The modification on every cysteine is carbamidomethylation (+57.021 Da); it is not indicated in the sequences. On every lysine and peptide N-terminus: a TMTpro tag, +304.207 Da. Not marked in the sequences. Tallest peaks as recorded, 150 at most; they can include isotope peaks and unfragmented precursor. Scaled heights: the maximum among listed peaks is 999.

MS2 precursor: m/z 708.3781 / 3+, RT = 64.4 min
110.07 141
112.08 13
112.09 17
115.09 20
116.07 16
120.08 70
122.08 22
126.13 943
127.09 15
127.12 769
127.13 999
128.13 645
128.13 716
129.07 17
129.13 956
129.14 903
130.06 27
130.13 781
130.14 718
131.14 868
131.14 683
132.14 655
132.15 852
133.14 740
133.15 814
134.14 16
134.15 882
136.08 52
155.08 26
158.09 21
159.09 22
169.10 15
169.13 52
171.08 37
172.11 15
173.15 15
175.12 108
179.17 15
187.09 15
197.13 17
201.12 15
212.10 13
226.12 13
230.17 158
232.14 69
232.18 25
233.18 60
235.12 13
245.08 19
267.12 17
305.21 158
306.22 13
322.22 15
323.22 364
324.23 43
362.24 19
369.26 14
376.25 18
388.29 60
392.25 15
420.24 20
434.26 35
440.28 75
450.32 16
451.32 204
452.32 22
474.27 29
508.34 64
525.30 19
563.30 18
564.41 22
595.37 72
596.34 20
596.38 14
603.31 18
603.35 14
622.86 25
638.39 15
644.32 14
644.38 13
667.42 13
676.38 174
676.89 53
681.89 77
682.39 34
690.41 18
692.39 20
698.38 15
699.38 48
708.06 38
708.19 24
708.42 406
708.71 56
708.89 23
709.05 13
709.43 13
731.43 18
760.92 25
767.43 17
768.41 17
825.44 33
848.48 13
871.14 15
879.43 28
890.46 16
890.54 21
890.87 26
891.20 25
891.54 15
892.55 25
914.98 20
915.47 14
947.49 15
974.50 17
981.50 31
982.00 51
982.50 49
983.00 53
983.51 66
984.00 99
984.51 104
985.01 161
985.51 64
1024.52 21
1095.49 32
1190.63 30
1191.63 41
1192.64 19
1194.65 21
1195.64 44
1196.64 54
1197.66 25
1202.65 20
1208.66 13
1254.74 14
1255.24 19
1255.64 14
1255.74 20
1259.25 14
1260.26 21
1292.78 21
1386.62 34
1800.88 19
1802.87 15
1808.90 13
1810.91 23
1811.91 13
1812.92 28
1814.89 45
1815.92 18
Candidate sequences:
1) KYQSEFEEIEGR: very likely
Molecular formula: C82[13C]14H149N19[15N]4O30; Calculated mass: 2122.1192 Da; Precursor error: -3.2 ppm; Explained intensity: 75%; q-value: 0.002
What each peak is: imm(R-NH3) 112.09, imm(F) 120.08, reporter 126.13, reporter 127.12, reporter 127.13, reporter 128.13, reporter 128.13, reporter 129.13, reporter 129.14, reporter 130.13, reporter 130.14, reporter 131.14, reporter 131.14, reporter 132.14, reporter 132.15, reporter 133.14, reporter 133.15, reporter 134.14, reporter 134.15, imm(Y) 136.08, y1-NH3 158.09, y1 175.12, y2 232.14, whole tag 305.21, whole tag M+1 306.22, b1++ 369.26, y4 474.27, y5 603.31, b5++ 622.86, b7++ 760.92, b8++ 825.44, y7 879.43, y9 1095.49, y11 1386.62

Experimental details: The sample analysed here came from Homo sapiens. The proteins had been digested by trypsin. Instrument and fragmentation method: Orbitrap Exploris 480, HCD.